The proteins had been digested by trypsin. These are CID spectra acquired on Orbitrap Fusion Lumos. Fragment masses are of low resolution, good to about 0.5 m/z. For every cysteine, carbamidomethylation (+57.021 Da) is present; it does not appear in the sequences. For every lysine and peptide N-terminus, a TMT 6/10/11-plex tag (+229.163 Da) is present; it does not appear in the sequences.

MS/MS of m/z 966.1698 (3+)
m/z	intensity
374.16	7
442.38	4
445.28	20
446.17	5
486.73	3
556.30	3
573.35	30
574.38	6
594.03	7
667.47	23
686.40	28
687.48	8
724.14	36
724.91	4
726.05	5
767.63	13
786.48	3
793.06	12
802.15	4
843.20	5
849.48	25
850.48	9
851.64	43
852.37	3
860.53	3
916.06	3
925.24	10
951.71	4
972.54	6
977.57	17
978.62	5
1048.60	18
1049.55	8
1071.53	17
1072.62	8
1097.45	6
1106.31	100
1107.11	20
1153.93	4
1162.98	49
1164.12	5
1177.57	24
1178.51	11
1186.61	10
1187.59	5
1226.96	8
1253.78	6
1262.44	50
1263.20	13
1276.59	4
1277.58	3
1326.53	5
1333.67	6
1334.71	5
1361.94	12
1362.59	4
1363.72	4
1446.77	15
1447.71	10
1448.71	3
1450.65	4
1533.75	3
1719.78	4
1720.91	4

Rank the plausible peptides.
VLSQEGEVDFLSSVEAQYIQAQAR
Match confidence: 99%

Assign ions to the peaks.
374.16: y3
442.38: b2
445.28: y4
446.17: y4 isotope
556.30: y5-NH3
573.35: y5
574.38: y5 isotope
667.47: b10^2+
686.40: y6
687.48: y6 isotope
724.14: b11^2+
726.05: y13^2+
767.63: b12^2+
786.48: b5
849.48: y7
850.48: y7 isotope
851.64: b14-H2O^2+
860.53: b14^2+
916.06: b15-H2O^2+
925.24: b15^2+
972.54: b7
977.57: y8
978.62: y8 isotope
1048.60: y9
1049.55: y9 isotope
1071.53: b8
1072.62: b8 isotope
1106.31: b18^2+
1162.98: b19^2+
1177.57: y10
1178.51: y10 isotope
1186.61: b9
1187.59: b9 isotope
1226.96: b20^2+
1262.44: b21^2+
1276.59: y11
1277.58: y11 isotope
1333.67: b10
1334.71: b10 isotope
1361.94: b23^2+
1446.77: b11
1447.71: b11 isotope
1450.65: y13
1533.75: b12
1719.78: b14
1720.91: b14 isotope

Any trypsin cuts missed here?
The peptide contains none.

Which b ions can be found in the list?
b2, b5, b7, b8, b9, b10, b11, b12, b14, b15, b18, b19, b20, b21 and b23.